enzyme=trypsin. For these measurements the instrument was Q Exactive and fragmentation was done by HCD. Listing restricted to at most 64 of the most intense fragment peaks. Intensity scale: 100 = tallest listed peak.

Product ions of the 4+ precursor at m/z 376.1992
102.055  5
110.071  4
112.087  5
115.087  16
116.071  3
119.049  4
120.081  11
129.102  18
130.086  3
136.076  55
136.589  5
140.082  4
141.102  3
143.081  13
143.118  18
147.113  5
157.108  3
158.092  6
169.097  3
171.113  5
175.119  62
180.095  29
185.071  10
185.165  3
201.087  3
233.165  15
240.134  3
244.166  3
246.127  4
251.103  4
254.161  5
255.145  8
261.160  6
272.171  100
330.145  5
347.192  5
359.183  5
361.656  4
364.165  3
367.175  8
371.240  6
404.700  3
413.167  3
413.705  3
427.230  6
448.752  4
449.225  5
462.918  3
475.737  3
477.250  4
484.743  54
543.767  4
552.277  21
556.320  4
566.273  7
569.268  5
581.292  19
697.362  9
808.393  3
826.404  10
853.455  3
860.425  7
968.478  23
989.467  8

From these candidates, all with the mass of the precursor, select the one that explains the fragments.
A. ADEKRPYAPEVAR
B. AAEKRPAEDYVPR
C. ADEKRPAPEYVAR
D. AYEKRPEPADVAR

Candidate B. Number of matched b and y ions: 3 for A, 11 for B, 2 for C and 1 for D.

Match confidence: secure
Peak identities:
  175.119 y1 +R
  272.171 y2 +P
  136.589 y2^2
  371.240 y3 +V
  143.081 b2 +AA
  556.320 b5 +EKR
  853.455 b8 +PAE
  427.230 b8^2
  968.478 b9 +D
  484.743 b9^2
  566.273 b10^2 +Y
  157.108 y1-18
  158.092 y1-17
  254.161 y2-18
  255.145 y2-17
  475.737 b9-18^2
  115.087 a2
  141.102 int(PA-28)
  169.097 int(PA)
  201.087 int(AE)
  413.167 int(PAED)
  102.055 imm. E
  112.087 imm. R-17
  136.076 imm. Y